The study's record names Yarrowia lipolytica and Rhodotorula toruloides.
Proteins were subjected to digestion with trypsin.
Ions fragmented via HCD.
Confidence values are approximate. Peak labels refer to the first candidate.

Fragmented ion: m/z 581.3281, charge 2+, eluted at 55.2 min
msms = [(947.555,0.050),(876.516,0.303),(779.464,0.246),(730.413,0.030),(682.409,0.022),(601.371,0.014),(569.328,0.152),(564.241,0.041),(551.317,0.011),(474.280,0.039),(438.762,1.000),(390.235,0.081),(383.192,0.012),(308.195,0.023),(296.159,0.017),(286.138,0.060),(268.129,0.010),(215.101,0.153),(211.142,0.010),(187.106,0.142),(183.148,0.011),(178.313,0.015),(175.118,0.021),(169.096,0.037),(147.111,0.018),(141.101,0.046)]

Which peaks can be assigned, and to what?
147.11 = y1 | 569.33 = y5 | 682.41 = y6 | 779.46 = y7 | 390.24 = y7(2+) | 876.52 = y8 | 438.76 = y8(2+) | 947.56 = y9 | 474.28 = y9(2+) | 215.10 = b2 | 286.14 = b3 | 383.19 = b4 | 551.32 = y5-18 | 268.13 = b3-18 | 187.11 = a2 | 141.10 = internal AP-28 | 169.10 = internal AP | 183.15 = internal PL-28 | 211.14 = internal PL | 308.20 = internal PPL | 601.37 = internal PPLPPV

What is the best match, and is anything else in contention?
{"DVAPPLPPVEK": "near certain"}

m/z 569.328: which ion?
At m/z 569.328: y5, corresponding to the last 5 residues (PPVEK), charge 1+.